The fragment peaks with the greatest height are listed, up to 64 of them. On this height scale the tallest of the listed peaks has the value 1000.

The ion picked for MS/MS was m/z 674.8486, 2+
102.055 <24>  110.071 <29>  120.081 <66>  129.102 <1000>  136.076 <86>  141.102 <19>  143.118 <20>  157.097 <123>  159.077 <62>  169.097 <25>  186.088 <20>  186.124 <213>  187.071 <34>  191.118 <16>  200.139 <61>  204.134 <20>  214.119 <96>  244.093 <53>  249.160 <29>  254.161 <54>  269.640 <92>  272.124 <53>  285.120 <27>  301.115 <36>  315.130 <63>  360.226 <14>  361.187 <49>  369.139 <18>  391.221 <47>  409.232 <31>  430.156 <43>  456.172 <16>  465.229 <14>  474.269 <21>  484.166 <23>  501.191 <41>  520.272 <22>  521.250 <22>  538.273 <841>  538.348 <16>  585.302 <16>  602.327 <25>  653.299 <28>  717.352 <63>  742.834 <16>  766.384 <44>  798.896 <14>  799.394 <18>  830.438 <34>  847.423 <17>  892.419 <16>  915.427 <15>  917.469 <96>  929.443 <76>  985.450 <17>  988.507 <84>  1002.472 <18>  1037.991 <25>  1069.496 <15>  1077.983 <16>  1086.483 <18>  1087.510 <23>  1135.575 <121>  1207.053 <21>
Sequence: NVFASIDQNGVGK
ID confidence: 99%
PTMs: none | Elemental formula: C58H93N17O20 | Theoretical neutral mass: 1347.6783 Da | Precursor error: +3.2 ppm | Intensity explained: 44% | Protein: Pyruvate, phosphate dikinase (Amuc_1974, B2UNS1) | Protein positions: 838-850 | Protein's organism: Akkermansia muciniphila | Precursor neutral mass: 1347.683 Da | Stretches of unproven order: N1-V2, G10-V11, G12-K13
Labelled peaks:
y2+	204.134
y4+	360.226
y5+	474.269
y6+	602.327
y7+	717.352
y8+	830.438
y9+	917.469
y10+	988.507
y11+	1135.575
b2+	214.119
b3+	361.187
y1-H2O+	129.102
y6-NH3+	585.302
a2+	186.124
Imm-F	120.081

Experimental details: The sample comes from Akkermansia muciniphila ATCC BAA-835. The study examines how the gut bacterium Akkermansia muciniphila MucT adapts at the proteome level to dietary proanthocyanidins, with attention to iron acquisition and xenosiderophore uptake. Cultures were grown in basal medium with cranberry PACs, grape skin PACs, urolithin A or a vehicle control, in triplicate, and harvested after 12 and 21 hours. The sample: strain: MucT (ATCC BAA-835); material: cells; medium: basal medium; treatment: vehicle control; time: 21 h. Cleaved with trypsin. How were the spectra acquired? On Orbitrap Exploris 480, using HCD.